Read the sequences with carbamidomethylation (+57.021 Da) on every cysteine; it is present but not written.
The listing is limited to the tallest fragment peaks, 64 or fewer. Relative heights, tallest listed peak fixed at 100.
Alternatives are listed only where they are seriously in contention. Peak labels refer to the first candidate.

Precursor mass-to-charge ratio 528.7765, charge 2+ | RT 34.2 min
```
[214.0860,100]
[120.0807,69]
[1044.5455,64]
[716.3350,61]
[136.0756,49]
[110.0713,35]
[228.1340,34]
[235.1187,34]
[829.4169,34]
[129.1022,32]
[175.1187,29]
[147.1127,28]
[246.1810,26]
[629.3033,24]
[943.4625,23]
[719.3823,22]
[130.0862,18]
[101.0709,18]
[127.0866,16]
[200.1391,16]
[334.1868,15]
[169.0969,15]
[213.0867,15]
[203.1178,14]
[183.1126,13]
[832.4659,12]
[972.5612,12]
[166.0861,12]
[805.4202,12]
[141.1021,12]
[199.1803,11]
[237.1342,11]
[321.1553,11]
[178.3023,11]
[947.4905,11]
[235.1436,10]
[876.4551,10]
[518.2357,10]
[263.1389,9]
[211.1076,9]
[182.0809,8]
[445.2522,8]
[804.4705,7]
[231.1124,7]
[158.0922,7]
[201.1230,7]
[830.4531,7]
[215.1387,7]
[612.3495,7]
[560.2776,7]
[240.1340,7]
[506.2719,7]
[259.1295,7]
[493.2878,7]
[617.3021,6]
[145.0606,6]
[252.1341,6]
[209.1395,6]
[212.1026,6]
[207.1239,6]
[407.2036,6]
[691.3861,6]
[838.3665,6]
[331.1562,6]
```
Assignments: [(175.1187, "y1+"), (629.3033, "y5+"), (716.3350, "y6+"), (829.4169, "y7+"), (943.4625, "y8+"), (228.1340, "b2+"), (158.0922, "y1-NH3+"), (321.1553, "y2-NH3+"), (211.1076, "b2-NH3+"), (200.1391, "a2+"), (120.0807, "F immonium"), (136.0756, "Y immonium")]
Best candidate: INISGSFYR 99%
Modified residues: none
Monoisotopic mass: 1055.5400 Da
Error: -1.5 ppm
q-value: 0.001
Observed mass: 1055.538 Da
Stretches of unproven order: G5-Y8

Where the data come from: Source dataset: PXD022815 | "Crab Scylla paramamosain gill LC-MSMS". The sample comes from Scylla paramamosain. Protease for the digest: trypsin. Instrument used: Orbitrap Fusion Lumos. Fragmentation used: HCD.